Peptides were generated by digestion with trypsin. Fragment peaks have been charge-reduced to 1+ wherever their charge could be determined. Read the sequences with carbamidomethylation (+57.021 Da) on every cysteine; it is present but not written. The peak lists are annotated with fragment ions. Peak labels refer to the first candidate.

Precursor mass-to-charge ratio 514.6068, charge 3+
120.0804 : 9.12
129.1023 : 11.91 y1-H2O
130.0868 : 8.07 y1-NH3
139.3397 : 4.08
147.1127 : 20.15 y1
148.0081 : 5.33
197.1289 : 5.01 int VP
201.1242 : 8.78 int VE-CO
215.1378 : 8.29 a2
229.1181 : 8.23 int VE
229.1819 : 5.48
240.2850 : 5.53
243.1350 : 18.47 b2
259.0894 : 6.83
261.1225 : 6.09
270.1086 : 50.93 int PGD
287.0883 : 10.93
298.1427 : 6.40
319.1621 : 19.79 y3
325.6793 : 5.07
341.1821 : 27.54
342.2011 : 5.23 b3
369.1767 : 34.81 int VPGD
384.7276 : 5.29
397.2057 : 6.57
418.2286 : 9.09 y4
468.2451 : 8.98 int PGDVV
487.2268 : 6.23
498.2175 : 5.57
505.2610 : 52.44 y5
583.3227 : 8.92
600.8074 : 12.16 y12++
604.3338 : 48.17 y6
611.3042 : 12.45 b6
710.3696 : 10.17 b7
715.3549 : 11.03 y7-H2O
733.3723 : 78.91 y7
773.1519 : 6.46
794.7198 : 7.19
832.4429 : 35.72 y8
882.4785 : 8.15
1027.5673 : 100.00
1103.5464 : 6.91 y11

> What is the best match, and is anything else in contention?
EIVPGDVVEVSVGDK [0.99]

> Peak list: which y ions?
y1, y3, y4, y5, y6, y7, y8, y11 and y12.

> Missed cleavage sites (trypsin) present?
No missed sites.